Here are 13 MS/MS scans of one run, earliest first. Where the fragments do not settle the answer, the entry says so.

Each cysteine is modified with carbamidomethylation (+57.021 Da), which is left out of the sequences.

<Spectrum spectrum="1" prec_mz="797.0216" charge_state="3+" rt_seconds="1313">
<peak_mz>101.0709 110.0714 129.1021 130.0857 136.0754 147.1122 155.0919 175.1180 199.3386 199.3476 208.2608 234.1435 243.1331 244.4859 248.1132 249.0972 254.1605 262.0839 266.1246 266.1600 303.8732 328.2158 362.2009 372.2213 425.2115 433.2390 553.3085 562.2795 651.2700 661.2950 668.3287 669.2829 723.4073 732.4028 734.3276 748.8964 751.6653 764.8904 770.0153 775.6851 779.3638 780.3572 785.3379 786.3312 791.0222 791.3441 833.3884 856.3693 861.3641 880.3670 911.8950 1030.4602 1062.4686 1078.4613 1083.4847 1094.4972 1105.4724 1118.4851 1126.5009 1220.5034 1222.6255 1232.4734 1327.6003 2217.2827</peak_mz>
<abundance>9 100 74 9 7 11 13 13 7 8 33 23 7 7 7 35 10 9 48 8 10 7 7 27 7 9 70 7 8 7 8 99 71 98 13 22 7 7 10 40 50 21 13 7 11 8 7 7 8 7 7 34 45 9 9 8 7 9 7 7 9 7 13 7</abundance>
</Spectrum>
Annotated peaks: {"y1": 147.11, "y2": 234.14, "y3": 362.20, "y4": 433.24, "y5": 562.28, "y7": 734.33, "y8": 833.39, "y10": 1083.48, "y11": 1220.50, "y16 2+": 861.36, "y20 2+": 1062.47, "y21 2+": 1126.50, "b2": 266.12, "b6": 668.33, "b8": 856.37, "b20 2+": 1078.46, "y1-H2O": 129.10, "y1-NH3": 130.09, "y20-CH4SO 2+": 1030.46, "y21-CH4SO 2+": 1094.50, "b2-H2O": 248.11, "b2-NH3": 249.10, "precursor-CH4SO 3+": 775.69, "precursor-H2O 3+": 791.02, "precursor-NH3 3+": 791.34, "imm Q": 101.07, "imm H": 110.07, "imm Y": 136.08}
Top candidate: HQGVM[Oxidation]VGMGQKDSYVGDEAQSK plus a sodium ion in place of a proton (+21.982 Da), site not determined
P(correct): 85%
Next best: HQGVMVGM[Oxidation]GQKDSYVGDEAQSK + a sodium ion in place of a proton (+21.982 Da) (site open) (5%)

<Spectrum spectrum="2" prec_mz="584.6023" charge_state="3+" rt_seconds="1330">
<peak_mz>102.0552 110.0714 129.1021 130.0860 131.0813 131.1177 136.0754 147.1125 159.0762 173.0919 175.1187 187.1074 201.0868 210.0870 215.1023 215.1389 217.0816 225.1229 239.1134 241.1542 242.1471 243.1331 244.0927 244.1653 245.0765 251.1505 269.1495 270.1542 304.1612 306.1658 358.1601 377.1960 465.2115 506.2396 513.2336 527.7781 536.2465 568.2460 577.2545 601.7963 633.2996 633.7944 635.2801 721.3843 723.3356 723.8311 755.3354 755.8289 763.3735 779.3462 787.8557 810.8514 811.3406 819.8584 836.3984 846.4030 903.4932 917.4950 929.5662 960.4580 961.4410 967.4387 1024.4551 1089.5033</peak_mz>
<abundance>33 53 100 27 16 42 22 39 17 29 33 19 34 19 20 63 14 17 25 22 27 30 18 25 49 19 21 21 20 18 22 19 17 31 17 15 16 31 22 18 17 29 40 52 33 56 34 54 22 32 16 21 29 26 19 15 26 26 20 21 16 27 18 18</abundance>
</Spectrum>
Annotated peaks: {"y1": 175.12, "y3": 377.20, "y4": 506.24, "y5": 635.28, "y6": 763.37, "y8": 1024.46, "y9 2+": 577.25, "y10 2+": 633.79, "y12 2+": 755.83, "y13 2+": 819.86, "b2": 242.15, "y8-CH4SO": 960.46, "y9-CH4SO": 1089.50, "y9-H2O 2+": 568.25, "y10-CH4SO 2+": 601.80, "y12-CH4SO 2+": 723.83, "y13-CH4SO 2+": 787.86, "y13-H2O 2+": 810.85, "y13-NH3 2+": 811.34, "b2-NH3": 225.12, "internal DEI": 358.16, "imm E": 102.06}
Top candidate: LQDEIQ[Deamidated]NM[Oxidation]KEEMAR
P(correct): 85%
Next best: LQDEIQN[Deamidated]M[Oxidation]KEEMAR (5%)

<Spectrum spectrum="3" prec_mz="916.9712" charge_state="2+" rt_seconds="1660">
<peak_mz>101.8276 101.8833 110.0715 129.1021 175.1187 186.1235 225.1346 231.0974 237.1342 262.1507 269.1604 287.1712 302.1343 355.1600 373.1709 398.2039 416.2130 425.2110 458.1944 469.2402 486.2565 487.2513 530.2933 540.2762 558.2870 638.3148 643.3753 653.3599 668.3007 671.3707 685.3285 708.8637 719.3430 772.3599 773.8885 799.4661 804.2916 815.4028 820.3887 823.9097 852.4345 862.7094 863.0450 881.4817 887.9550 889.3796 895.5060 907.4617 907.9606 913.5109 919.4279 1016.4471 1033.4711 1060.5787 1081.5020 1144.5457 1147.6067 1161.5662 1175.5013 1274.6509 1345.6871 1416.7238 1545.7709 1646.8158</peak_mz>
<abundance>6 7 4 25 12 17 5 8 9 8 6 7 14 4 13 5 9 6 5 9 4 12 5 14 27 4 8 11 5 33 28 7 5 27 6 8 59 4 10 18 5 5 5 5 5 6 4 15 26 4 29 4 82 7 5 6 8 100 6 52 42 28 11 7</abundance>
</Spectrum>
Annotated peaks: {"y1": 175.12, "y2": 262.15, "y3": 425.21, "y5": 685.33, "y6": 772.36, "y7": 919.43, "y8": 1033.47, "y9": 1161.57, "y10": 1274.65, "y11": 1345.69, "y12": 1416.72, "y12 2+": 708.86, "y13": 1545.77, "y14": 1646.82, "y14 2+": 823.91, "y15 2+": 887.96, "b2": 186.12, "b3": 287.17, "b4": 416.21, "b5": 487.25, "b6": 558.29, "b7": 671.37, "b8": 799.47, "b9": 913.51, "b10": 1060.58, "b11": 1147.61, "y5-NH3": 668.30, "y8-NH3": 1016.45, "y9-NH3": 1144.55, "y14-NH3 2+": 815.40, "b3-H2O": 269.16, "b4-H2O": 398.20, "b5-H2O": 469.24, "b6-H2O": 540.28, "b7-H2O": 653.36, "b9-H2O": 895.51, "a6": 530.29, "a7": 643.38, "precursor-H2O 2+": 907.46, "precursor-NH3 2+": 907.96, "internal TE": 231.10, "internal TEA": 302.13, "internal TEAA": 373.17}
Top candidate: GKTEAAIKNFSPYYSR with an M+1 precursor
P(correct): 99%

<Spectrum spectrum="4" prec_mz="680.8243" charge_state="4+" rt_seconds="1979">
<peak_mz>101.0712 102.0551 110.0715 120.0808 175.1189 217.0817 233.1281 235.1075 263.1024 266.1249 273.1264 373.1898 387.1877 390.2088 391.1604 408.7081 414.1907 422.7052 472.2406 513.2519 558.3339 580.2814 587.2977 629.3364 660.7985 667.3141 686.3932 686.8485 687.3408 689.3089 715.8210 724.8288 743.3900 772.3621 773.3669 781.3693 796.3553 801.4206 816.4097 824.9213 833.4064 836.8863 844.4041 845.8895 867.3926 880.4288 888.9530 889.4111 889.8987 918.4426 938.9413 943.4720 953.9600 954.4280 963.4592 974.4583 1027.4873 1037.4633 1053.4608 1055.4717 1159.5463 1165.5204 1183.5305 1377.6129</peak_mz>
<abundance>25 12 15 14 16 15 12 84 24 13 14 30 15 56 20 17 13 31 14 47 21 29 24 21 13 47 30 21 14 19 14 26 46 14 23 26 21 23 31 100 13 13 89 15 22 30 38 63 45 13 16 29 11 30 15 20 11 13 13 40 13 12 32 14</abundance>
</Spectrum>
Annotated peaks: {"y1": 175.12, "y4": 390.21, "y5": 580.28, "y6": 667.31, "y7": 796.36, "y8": 867.39, "y9": 954.43, "y10": 1055.47, "y11": 1183.53, "y12 2+": 660.80, "y13": 1377.61, "y13 2+": 689.31, "y14 2+": 724.83, "y15 2+": 781.37, "y16 2+": 845.89, "y17 2+": 889.41, "y18 2+": 938.94, "y19 2+": 974.46, "b4": 513.25, "b6": 773.37, "b6 2+": 387.19, "b7": 844.40, "b7 2+": 422.71, "b8": 943.47, "b8 2+": 472.24, "b10": 1159.55, "b15 2+": 833.41, "b19 2+": 1027.49, "y10-H2O": 1037.46, "y11-H2O": 1165.52, "y14-H2O 2+": 715.82, "y15-H2O 2+": 772.36, "y16-H2O 2+": 836.89, "b7-NH3 2+": 414.19, "b17-H2O 2+": 918.44, "b18-H2O 2+": 953.96, "a7": 816.41, "internal SE": 217.08, "internal YA": 235.11, "internal HQ": 266.12, "imm Q": 101.07, "imm E": 102.06, "imm H": 110.07}
Top candidate: NNRQPYAVSELAGHQTSAESW[Trp->Kynurenin]GTGR
P(correct): 90%

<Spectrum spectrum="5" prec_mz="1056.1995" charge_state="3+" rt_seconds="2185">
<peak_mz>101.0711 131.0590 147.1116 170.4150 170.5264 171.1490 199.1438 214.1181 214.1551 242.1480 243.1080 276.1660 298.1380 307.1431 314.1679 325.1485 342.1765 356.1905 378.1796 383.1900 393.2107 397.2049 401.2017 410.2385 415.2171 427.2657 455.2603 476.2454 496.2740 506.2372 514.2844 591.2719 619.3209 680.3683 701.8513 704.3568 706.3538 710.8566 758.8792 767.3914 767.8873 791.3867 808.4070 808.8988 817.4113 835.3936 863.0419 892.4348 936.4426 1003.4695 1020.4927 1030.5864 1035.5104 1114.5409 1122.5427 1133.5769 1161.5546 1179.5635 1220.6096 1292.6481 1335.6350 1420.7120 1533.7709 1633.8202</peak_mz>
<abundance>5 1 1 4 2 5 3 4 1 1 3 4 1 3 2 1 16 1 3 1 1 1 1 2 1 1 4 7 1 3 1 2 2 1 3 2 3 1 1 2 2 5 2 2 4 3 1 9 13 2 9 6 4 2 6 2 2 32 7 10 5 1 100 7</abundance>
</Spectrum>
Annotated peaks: {"y1": 147.11, "y2": 307.14, "y3": 378.18, "y4": 506.24, "y5": 619.32, "y6": 706.35, "y7": 835.39, "y8": 936.44, "y9": 1035.51, "y10": 1122.54, "y11": 1179.56, "y12": 1292.65, "y13": 1420.71, "y13 2+": 710.86, "y15": 1633.82, "y15 2+": 817.41, "y11-H2O": 1161.55, "y13-H2O 2+": 701.85, "y14-H2O 2+": 758.88, "y15-H2O 2+": 808.41, "y15-NH3 2+": 808.90, "internal VNQ": 342.18, "internal NQI": 356.19, "internal VNQI": 455.26, "imm Q": 101.07}
Top candidate: AVN[Deamidated]EKSCNCLLLKVNQIGSVTESLQACK with an M+2 precursor
P(correct): 40%
Next best: AVNEKSCN[Deamidated]CLLLKVNQIGSVTESLQACK with an M+2 precursor (40%); AVNEKSCNCLLLKVNQIGSVTESLQACK with an M+3 precursor (5%)

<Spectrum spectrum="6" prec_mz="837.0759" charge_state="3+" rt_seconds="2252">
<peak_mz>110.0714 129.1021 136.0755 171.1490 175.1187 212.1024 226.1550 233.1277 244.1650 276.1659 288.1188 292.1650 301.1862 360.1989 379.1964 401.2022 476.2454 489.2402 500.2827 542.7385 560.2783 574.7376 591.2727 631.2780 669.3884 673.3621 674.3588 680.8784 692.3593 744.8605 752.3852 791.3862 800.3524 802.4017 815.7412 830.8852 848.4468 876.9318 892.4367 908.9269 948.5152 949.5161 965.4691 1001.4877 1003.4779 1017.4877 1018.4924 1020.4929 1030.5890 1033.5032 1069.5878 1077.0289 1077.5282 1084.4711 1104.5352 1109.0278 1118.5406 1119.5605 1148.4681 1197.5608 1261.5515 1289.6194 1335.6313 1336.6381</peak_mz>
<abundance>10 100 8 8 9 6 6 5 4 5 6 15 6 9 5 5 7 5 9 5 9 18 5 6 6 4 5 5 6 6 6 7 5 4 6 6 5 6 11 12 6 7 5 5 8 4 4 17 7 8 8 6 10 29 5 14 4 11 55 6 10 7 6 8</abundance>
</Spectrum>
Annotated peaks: {"y2": 244.17, "y3": 301.19, "y5": 500.28, "y10": 1148.47, "y10 2+": 574.74, "y11": 1261.55, "y11 2+": 631.28, "y13 2+": 744.86, "y15 2+": 830.89, "y17 2+": 908.93, "y18 2+": 965.47, "y21 2+": 1109.03, "b2": 292.17, "b3": 379.20, "b6": 692.36, "b8": 848.45, "b10": 1020.49, "b11": 1119.56, "b13 2+": 680.88, "y1-H2O": 129.10, "y2-H2O": 226.16, "y10-CH4SO": 1084.47, "y10-CH4SO 2+": 542.74, "y11-CH4SO": 1197.56, "y17-CH4SO 2+": 876.93, "y21-CH4SO 2+": 1077.03, "b10-NH3": 1003.48, "internal SEA": 288.12, "internal SEAL": 401.20, "imm Y": 136.08, "y21-CH4SO 2+ 13C": 1077.53}
Top candidate: YKSEALGVGDVKLPCEM[Oxidation]DAQGPK with an M+1 precursor
P(correct): 95%

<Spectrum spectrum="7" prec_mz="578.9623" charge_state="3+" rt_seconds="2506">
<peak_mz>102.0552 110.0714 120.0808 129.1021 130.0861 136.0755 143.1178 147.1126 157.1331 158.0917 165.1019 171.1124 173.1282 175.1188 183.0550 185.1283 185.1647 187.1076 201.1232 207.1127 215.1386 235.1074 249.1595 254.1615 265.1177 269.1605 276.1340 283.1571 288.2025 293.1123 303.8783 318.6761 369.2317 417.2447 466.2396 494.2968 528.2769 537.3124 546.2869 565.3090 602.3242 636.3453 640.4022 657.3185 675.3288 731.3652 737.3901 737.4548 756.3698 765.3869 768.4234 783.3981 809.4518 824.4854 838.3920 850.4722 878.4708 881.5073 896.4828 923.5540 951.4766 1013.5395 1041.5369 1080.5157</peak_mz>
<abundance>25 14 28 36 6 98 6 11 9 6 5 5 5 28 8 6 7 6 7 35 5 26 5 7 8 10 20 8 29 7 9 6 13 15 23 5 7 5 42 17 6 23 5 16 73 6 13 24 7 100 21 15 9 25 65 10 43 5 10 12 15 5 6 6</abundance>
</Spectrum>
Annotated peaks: {"y1": 175.12, "y2": 288.20, "y3": 417.24, "y4": 546.29, "y5": 675.33, "y6": 838.39, "y7": 951.48, "y8": 1080.52, "b7": 783.40, "b8": 896.48, "y1-NH3": 158.09, "y4-H2O": 528.28, "y5-H2O": 657.32, "b4-H2O": 466.24, "b5-H2O": 565.31, "b5-H2O 2+": 283.16, "b6-H2O": 636.35, "b6-H2O 2+": 318.68, "b7-H2O": 765.39, "b8-H2O": 878.47, "b9-H2O": 1041.54, "a1": 102.06, "internal VA-CO": 143.12, "internal VA": 171.11, "internal YE-CO": 265.12, "internal YE": 293.11, "imm Y": 136.08}
Top candidate: EPTRVAELYEEELR with an M+1 precursor
P(correct): 99%

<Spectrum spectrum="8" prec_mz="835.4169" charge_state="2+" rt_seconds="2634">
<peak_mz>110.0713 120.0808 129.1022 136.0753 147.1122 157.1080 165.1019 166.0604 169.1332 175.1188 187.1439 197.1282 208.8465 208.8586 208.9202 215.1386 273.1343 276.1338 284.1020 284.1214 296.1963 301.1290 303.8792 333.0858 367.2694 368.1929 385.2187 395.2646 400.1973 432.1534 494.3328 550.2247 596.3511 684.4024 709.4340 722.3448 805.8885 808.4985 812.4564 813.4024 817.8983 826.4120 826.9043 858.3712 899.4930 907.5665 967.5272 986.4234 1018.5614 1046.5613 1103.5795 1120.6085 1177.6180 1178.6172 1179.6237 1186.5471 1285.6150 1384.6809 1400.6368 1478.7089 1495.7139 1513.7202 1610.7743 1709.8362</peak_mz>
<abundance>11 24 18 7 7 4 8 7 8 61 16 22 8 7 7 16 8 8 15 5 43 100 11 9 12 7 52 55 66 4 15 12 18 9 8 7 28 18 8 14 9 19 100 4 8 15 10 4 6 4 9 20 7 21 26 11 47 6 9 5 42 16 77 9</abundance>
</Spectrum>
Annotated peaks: {"y1": 175.12, "y7": 858.37, "y8": 986.42, "y10": 1186.55, "y11": 1285.62, "y12": 1400.64, "y13": 1513.72, "b3": 385.22, "b6": 684.40, "b7": 812.46, "b8": 899.49, "b9": 1046.56, "b10": 1103.58, "b13": 1495.71, "y1-H2O": 157.11, "y4-NH3": 550.22, "b3-NH3": 368.19, "a9": 1018.56, "precursor-H2O 2+": 826.41, "precursor-NH3 2+": 826.90, "imm F": 120.08}
Top candidate: RLDVTVQSFGW[Trp->Kynurenin]SDR
P(correct): 85%

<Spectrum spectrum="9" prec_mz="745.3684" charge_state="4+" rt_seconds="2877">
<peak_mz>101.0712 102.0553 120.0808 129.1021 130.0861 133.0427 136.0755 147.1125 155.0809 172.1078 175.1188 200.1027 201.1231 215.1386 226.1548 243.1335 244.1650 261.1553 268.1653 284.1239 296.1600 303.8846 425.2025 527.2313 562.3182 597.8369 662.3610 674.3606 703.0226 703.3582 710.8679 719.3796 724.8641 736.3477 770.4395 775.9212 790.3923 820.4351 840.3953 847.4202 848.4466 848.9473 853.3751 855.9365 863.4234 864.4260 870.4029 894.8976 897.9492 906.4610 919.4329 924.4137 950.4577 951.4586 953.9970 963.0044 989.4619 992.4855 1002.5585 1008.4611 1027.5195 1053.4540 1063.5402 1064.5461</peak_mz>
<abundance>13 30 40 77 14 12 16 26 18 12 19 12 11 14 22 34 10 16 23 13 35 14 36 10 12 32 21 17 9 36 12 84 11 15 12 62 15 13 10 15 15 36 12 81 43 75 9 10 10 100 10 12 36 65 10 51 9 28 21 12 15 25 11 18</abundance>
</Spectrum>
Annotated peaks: {"y1": 175.12, "y9 2+": 562.32, "y10 2+": 597.84, "y11 2+": 662.36, "y12 2+": 719.38, "y13 2+": 775.92, "y14 2+": 855.94, "y15 2+": 906.46, "y16 2+": 963.00, "y17 2+": 1027.52, "b5 2+": 296.16, "b7": 853.38, "b8": 924.41, "b9": 1053.45, "b9 2+": 527.23, "y12-NH3 2+": 710.87, "y14-NH3 2+": 847.42, "y15-NH3 2+": 897.95, "y16-H2O 2+": 954.00, "b9-CH4SO": 989.46, "internal LT": 215.14, "internal EL": 243.13, "imm E": 102.06, "imm F": 120.08, "imm C(cam)": 133.04}
Top candidate: FSKVEDM[Oxidation]AELTCLNEASVLHNLRER with an M+1 precursor
P(correct): 99%

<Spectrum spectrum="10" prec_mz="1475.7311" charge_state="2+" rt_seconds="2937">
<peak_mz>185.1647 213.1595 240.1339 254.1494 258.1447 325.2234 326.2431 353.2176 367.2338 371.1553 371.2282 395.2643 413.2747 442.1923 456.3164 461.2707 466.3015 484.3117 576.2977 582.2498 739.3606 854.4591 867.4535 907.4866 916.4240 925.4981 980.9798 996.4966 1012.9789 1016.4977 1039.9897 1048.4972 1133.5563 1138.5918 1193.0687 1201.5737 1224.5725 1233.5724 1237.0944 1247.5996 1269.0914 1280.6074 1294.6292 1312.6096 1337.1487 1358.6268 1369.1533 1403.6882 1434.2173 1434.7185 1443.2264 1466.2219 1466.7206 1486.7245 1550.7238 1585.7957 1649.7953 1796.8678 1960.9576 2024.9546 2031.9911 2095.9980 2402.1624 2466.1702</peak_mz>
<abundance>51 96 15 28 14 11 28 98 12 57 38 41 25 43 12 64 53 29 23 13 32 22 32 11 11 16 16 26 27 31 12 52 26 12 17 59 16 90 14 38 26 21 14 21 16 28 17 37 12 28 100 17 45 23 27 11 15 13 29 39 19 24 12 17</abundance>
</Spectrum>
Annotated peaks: {"y4": 461.27, "y5": 576.30, "y6": 739.36, "y7": 867.45, "y8": 996.50, "y9": 1133.56, "y10": 1247.60, "y12": 1403.69, "y13": 1550.72, "y14": 1649.80, "y15": 1796.87, "y17": 2024.95, "y17 2+": 1012.98, "y18": 2096.00, "y18 2+": 1048.50, "y22 2+": 1233.57, "y23 2+": 1269.09, "y24 2+": 1312.61, "y25 2+": 1369.15, "b2": 213.16, "b3": 326.24, "b4": 413.27, "b5": 484.31, "b9": 854.46, "b10": 925.50, "y13-CH4SO": 1486.72, "y14-CH4SO": 1585.80, "y17-CH4SO": 1960.96, "y17-CH4SO 2+": 980.98, "y18-CH4SO": 2031.99, "y18-CH4SO 2+": 1016.50, "y18-NH3 2+": 1039.99, "y22-CH4SO 2+": 1201.57, "y22-H2O 2+": 1224.57, "y23-CH4SO 2+": 1237.09, "y24-CH4SO 2+": 1280.61, "y25-CH4SO 2+": 1337.15, "b4-H2O": 395.26, "b5-H2O": 466.30, "b10-H2O": 907.49, "a2": 185.16, "a5": 456.32, "precursor-CH4SO 2+": 1443.23, "precursor-H2O 2+": 1466.22, "precursor-NH3 2+": 1466.72, "internal EK-H2O": 240.13, "internal EK": 258.14, "internal PSAD": 371.16, "internal PSADA": 442.19}
Top candidate: VIISAPSADAPMFVM[Oxidation]GVNHEKYDNSLK with an M+1 precursor
P(correct): 99%

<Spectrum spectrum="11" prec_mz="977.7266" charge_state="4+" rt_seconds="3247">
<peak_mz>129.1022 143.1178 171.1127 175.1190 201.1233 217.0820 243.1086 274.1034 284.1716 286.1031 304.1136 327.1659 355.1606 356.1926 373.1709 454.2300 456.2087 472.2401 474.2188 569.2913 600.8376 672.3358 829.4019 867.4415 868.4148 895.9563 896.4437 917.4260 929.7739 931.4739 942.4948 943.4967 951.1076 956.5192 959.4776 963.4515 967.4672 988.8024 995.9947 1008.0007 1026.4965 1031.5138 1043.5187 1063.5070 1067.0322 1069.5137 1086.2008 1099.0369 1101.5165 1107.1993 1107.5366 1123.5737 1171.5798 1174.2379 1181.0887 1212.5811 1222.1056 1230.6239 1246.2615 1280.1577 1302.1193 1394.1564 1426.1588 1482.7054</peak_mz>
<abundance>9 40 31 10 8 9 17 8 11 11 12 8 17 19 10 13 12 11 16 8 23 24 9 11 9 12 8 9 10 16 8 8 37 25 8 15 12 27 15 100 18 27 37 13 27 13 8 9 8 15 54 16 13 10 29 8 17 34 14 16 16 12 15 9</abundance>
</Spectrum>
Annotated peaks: {"y1": 175.12, "y10 2+": 600.84, "y16 2+": 959.48, "y17 2+": 1008.00, "y17 3+": 672.34, "y18 2+": 1043.52, "y20 2+": 1171.58, "y21 2+": 1222.11, "y22 2+": 1302.12, "y22 3+": 868.41, "y23 3+": 917.43, "y24 2+": 1426.16, "y24 3+": 951.11, "y25 2+": 1482.71, "y25 3+": 988.80, "y26 3+": 1026.50, "y28 3+": 1107.20, "b2": 171.11, "b5": 474.22, "b8": 829.40, "b9": 942.49, "y19-NH3 2+": 1099.04, "y24-CH4SO 2+": 1394.16, "b5-H2O": 456.21, "b6-H2O": 569.29, "a2": 143.12, "internal VT": 201.12, "internal TD": 217.08, "internal NQ": 243.11, "internal TDS-H2O": 286.10, "internal TDS": 304.11, "internal INQ": 356.19, "b9 13C": 943.50, "y28 3+ 13C": 1107.54}
Top candidate: AVTDSINQLITM[Oxidation]CTQQAPGQKECDNALRELETVR with an M+2 precursor
P(correct): 90%

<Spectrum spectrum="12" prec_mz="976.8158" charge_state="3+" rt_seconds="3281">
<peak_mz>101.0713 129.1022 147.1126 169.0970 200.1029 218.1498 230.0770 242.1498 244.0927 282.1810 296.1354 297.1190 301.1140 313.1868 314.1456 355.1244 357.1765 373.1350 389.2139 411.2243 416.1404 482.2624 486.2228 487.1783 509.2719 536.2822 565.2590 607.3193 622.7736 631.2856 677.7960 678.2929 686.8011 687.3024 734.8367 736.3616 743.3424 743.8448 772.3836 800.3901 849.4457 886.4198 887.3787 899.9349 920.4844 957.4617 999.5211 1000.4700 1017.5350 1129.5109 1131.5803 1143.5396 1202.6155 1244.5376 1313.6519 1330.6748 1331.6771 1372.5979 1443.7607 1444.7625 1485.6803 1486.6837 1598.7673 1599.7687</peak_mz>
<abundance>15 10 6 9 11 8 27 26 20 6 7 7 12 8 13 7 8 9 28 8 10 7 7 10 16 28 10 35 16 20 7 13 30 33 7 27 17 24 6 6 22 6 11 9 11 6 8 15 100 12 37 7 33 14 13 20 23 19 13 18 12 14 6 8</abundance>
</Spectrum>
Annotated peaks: {"y1": 147.11, "y2": 218.15, "y4": 389.21, "y5": 536.28, "y6": 607.32, "y7": 736.36, "y8": 849.45, "y9": 920.48, "y10": 1017.54, "y10 2+": 509.27, "y11": 1131.58, "y12": 1202.62, "y13": 1330.67, "y14": 1443.76, "b2": 230.08, "b3": 301.11, "b4": 416.14, "b5": 487.18, "b9": 887.38, "b10": 1000.47, "b11": 1129.51, "b11 2+": 565.26, "b12": 1244.54, "b12 2+": 622.77, "b13": 1372.60, "b13 2+": 686.80, "b14": 1485.68, "b14 2+": 743.34, "b15": 1598.77, "y1-H2O": 129.10, "y10-H2O": 999.52, "y13-NH3": 1313.65, "b13-H2O 2+": 677.80, "b13-NH3 2+": 678.29, "b14-NH3 2+": 734.84, "internal PA": 169.10, "internal QA": 200.10, "internal QI": 242.15, "internal DQ": 244.09, "internal PAL": 282.18, "internal IQA": 313.19, "internal QAN": 314.15, "internal EDQ-H2O": 355.12, "internal DQI": 357.18, "internal EDQ": 373.14, "internal PALE": 411.22, "internal PALEA": 482.26, "internal LEDQ": 486.22, "imm Q": 101.07, "b13 2+ 13C": 687.30, "b14 2+ 13C": 743.84, "y13 13C": 1331.68, "y14 13C": 1444.76, "b14 13C": 1486.68, "b15 13C": 1599.77}
Top candidate: DNAN[Deamidated]ANKGTLEDQIIQANPALEAFGNAK
P(correct): 98%

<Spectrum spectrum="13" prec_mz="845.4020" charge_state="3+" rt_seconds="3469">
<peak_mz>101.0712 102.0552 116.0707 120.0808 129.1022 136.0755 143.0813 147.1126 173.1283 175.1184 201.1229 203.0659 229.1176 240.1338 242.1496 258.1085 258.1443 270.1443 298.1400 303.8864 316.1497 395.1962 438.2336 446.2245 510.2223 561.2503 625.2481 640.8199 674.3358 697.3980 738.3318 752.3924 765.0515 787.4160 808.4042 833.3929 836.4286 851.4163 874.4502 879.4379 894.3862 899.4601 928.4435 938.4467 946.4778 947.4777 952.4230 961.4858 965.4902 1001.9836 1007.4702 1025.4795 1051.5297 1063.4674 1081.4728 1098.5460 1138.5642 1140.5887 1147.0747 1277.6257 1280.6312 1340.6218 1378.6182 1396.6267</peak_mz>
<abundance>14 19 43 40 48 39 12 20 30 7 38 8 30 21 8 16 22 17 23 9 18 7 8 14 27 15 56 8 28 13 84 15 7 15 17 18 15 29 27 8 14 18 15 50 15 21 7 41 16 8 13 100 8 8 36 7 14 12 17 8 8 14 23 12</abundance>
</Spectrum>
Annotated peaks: {"y1": 147.11, "y3": 395.20, "y4": 510.22, "y5": 625.25, "y6": 738.33, "y7": 851.42, "y8": 938.45, "y9": 1025.48, "y10": 1138.56, "y12": 1340.62, "b2": 258.14, "b9": 1081.47, "b12": 1396.63, "y1-H2O": 129.10, "y2-NH3 2+": 116.07, "y4-CH4SO": 446.22, "y5-CH4SO": 561.25, "y6-CH4SO": 674.34, "y7-CH4SO": 787.42, "y8-CH4SO": 874.45, "y9-CH4SO": 961.49, "y9-H2O": 1007.47, "b2-H2O": 240.13, "b9-H2O": 1063.47, "b12-H2O": 1378.62, "a1": 102.06, "internal SI-CO": 173.13, "internal SI": 201.12, "internal DS": 203.07, "internal ID": 229.12, "internal SID-H2O": 298.14, "internal SID": 316.15}
Top candidate: EKVS[Phospho]SIDLEIDSLSSLLDDM[Oxidation]TK
P(correct): 50%
Next best: EKVSS[Phospho]IDLEIDSLSSLLDDM[Oxidation]TK (45%)

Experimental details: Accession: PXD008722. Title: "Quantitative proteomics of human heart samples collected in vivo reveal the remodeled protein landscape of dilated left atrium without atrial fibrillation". Taxon: Homo sapiens. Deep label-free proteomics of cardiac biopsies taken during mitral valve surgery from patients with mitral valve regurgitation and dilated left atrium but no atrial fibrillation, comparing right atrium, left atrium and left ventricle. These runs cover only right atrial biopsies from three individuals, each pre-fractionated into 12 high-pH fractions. Peptides were generated by digestion with trypsin. Mass spectrometer Q Exactive, fragmentation HCD.